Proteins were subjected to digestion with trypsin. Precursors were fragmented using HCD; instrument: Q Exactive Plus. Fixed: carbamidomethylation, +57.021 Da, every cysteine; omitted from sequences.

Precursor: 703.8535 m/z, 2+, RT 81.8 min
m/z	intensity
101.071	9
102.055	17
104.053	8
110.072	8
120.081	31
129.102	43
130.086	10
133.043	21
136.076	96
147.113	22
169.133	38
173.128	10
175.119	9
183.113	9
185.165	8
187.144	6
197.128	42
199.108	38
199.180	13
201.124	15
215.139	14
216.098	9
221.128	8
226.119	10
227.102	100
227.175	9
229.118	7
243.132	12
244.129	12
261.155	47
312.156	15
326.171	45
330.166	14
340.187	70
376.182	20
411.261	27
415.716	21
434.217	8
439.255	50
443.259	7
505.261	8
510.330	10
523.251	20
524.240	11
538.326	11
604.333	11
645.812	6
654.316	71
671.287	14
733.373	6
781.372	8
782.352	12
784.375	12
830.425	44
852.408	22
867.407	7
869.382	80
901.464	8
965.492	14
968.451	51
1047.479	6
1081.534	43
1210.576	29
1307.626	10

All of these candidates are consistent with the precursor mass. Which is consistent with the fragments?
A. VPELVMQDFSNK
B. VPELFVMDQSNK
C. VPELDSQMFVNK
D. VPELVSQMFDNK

D - VPELVSQMFDNK. b and y ions that find a matching peak: 12 for A, 10 for B, 11 for C and 15 for D.

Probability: 0.99
Labelled peaks:
m/z 101.071: Imm-Q
m/z 102.055: Imm-E
m/z 104.053: Imm-M
m/z 120.081: Imm-F
m/z 129.102: y1-H2O
m/z 130.086: y1-NH3
m/z 147.113: y1
m/z 169.133: a2
m/z 197.128: b2
m/z 199.108: internal PE-CO
m/z 215.139: internal EL-CO
m/z 216.098: internal SQ
m/z 227.102: internal PE
m/z 243.132: internal EL
m/z 244.129: y2-NH3
m/z 261.155: y2
m/z 326.171: b3
m/z 340.187: internal PEL
m/z 376.182: y3
m/z 411.261: a4
m/z 439.255: b4
m/z 510.330: a5
m/z 523.251: y4
m/z 538.326: b5
m/z 645.812: y11-NH3++
m/z 654.316: y11++
m/z 782.352: y6
m/z 869.382: y7
m/z 968.451: y8
m/z 1081.534: y9
m/z 1210.576: y10
m/z 1307.626: y11